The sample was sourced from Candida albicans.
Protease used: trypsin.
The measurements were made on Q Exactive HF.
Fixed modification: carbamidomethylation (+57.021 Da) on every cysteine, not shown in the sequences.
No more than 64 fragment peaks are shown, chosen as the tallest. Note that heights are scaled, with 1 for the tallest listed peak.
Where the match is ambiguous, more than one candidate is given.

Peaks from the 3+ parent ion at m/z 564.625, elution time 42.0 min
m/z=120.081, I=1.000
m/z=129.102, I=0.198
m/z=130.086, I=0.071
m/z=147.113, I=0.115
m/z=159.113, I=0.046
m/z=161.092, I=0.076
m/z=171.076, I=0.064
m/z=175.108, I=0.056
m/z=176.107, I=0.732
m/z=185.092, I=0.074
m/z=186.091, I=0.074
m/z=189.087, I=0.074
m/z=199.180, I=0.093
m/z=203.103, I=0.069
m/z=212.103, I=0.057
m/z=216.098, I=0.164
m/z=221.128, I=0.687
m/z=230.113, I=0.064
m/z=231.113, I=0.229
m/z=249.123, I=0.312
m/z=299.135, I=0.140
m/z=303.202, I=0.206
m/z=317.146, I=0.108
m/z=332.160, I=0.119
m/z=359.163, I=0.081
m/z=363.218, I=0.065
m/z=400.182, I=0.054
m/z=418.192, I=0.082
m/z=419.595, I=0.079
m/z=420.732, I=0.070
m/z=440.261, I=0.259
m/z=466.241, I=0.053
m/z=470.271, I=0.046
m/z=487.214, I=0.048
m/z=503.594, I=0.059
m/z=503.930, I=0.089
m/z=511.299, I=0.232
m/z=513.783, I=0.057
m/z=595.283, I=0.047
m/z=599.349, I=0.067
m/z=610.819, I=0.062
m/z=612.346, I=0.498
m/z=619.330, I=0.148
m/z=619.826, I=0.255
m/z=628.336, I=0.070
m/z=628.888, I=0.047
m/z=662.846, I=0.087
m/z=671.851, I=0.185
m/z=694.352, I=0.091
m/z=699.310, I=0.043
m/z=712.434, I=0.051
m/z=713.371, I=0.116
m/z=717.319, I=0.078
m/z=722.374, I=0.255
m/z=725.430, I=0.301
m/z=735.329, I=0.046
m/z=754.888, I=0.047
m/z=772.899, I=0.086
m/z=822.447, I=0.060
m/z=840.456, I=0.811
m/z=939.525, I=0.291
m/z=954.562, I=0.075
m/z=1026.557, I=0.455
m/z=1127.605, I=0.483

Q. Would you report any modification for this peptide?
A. No.

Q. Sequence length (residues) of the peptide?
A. A total of 16 residues.

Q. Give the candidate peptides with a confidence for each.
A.
#1 FTTSQTSVDLTAHGVK (confidence 0.99)

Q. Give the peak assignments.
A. 120.08 -> imm(F), 129.10 -> y1-18, 130.09 -> y1-17, 147.11 -> y1, 161.09 -> internal TS-28, 171.08 -> internal TS-18, 175.11 -> internal TT-28, 185.09 -> internal TT-18, 189.09 -> internal TS, 203.10 -> internal TT, 212.10 -> internal QT-18, 216.10 -> internal SQ, 221.13 -> a2, 230.11 -> internal QT, 231.11 -> b2-18, 249.12 -> b2, 299.14 -> internal TSQ-18, 303.20 -> y3, 317.15 -> internal TSQ, 332.16 -> b3-18, 363.22 -> y7^2, 418.19 -> internal TTSQ, 420.73 -> y8^2, 440.26 -> y4, 470.27 -> y9^2, 511.30 -> y5, 513.78 -> y10^2, 612.35 -> y6, 619.33 -> y12-18^2, 619.83 -> y12-17^2, 628.34 -> y12^2, 662.85 -> y13-18^2, 671.85 -> y13^2, 713.37 -> y14-18^2, 722.37 -> y14^2, 725.43 -> y7, 735.33 -> b7-18, 772.90 -> y15^2, 822.45 -> y8-18, 840.46 -> y8, 939.53 -> y9, 1026.56 -> y10, 1127.61 -> y11

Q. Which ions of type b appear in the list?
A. b2.

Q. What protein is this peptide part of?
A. Agglutinin-like protein 3 (ALS3, Q59L12), residues 77 to 92.